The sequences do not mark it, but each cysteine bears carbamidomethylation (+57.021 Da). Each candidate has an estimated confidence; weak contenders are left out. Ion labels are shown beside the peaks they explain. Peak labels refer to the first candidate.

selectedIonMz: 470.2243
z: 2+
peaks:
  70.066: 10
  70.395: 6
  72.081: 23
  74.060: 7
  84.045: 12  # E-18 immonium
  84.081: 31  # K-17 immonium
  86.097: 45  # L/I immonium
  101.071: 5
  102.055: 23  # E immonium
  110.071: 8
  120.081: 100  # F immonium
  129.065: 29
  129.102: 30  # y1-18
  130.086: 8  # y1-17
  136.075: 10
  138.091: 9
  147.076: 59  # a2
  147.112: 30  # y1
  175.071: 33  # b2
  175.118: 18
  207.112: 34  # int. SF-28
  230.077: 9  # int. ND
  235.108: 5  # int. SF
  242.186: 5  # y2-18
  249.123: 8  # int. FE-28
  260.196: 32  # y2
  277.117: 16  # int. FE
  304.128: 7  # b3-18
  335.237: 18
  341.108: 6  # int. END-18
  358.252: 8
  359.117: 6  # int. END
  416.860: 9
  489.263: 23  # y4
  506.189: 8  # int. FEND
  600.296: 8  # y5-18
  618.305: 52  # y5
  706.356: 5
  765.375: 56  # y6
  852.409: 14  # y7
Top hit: SSFENDLK, 99%
Elemental formula: C40H62N10O16; Calculated monoisotopic mass: 938.4345 Da; Mass error: -0.5 ppm; Intensity explained: 80%; Bond coverage: 6 of 7; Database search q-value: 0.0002; Protein match: Glucosylceramidase (SAMN05444388_101367, A0A1M5GEC4); Location: 322-329; Measured neutral mass: 938.434 Da

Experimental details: Sample source (organism): Flavobacterium johnsoniae. Sample details: strain: CJ1827 (streptomycin-resistant derivative of ATCC 17061); material: cell lysate; medium: Casitone Yeast Extract (CYE); extract: anti-GFP co-immunoprecipitation after DSSO cross-linking. Proteins were cut into peptides with trypsin. The spectra were recorded on Q Exactive Plus. Multiply charged fragments may be listed at their singly charged m/z, since the data were charge-deconvoluted.